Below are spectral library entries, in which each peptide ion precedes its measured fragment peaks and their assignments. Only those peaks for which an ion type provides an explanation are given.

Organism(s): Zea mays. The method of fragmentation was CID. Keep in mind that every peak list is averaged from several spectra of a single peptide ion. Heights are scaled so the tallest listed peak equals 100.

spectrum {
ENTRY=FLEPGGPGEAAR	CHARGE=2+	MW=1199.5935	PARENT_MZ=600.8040
m/z	abundance %	Annotation
233.163	19	a2
261.155	13	b2
300.653	6	y6^2
317.188	6	y3
357.672	3	y8^2
372.191	1	b3-H2O
390.196	15	b3
406.198	24	y9^2
446.227	2	y4
470.725	2	y10^2
485.243	1	y5-H2O
487.249	3	b4
503.250	6	y5
591.780	4	p-H2O^2
657.324	13	y7
714.341	22	y8
794.361	2	y9-NH3
811.397	100	y9
922.427	2	y10-H2O
940.439	24	y10
1053.514	5	y11
}
How sure: 99%